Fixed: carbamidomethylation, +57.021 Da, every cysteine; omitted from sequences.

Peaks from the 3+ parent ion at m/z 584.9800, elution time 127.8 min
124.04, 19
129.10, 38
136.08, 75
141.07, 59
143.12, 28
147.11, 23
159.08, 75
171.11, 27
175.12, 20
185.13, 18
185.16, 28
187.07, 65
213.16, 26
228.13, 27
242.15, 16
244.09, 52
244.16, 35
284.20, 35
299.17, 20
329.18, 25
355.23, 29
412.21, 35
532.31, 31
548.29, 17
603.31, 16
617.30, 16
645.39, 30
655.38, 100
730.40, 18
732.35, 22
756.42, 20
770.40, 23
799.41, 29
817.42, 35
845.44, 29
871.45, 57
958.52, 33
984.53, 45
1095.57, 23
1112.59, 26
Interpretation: GEGLLAVQITDPEGKPK as its M+1 isotope
Match confidence: high, 85%
Not ruled out: GEGLLAVQ(deam)ITDPEGKPK, very low, 5%
The 1 Da shift has two readings: isotope or deamidation.
Mods: none
Formula: C77H130N20O26
Monoisotopic mass: 1750.9465 Da
Explained intensity: 58%
Backbone bonds with an ion: 9 of 16
Protein's organism: Homo sapiens
Order taken from the database: G1-E2, L4-V7, P12-K15
Fragment annotation, assuming the first:
124.04, 19 <n/a>
129.10, 38 <y1-18>
136.08, 75 <n/a>
141.07, 59 <n/a>
143.12, 28 <internal GL-28>
147.11, 23 <y1>
159.08, 75 <a2>
171.11, 27 <internal GL>
175.12, 20 <n/a>
185.13, 18 <internal LA>
185.16, 28 <n/a>
187.07, 65 <b2>
213.16, 26 <n/a>
228.13, 27 <internal VQ>
242.15, 16 <internal QI>
244.09, 52 <b3>
244.16, 35 <y2>
284.20, 35 <internal GLL>
299.17, 20 <internal AVQ>
329.18, 25 <n/a>
355.23, 29 <y3-17>
412.21, 35 <n/a>
532.31, 31 <n/a>
548.29, 17 <y10-17^2>
603.31, 16 <n/a>
617.30, 16 <n/a>
645.39, 30 <n/a>
655.38, 100 <y6>
730.40, 18 <n/a>
732.35, 22 <n/a>
756.42, 20 <n/a>
770.40, 23 <y7>
799.41, 29 <n/a>
817.42, 35 <n/a>
845.44, 29 <n/a>
871.45, 57 <y8>
958.52, 33 <n/a>
984.53, 45 <y9>
1095.57, 23 <y10-17>
1112.59, 26 <y10>

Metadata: Sample source (organism): Homo sapiens. The method of fragmentation was HCD.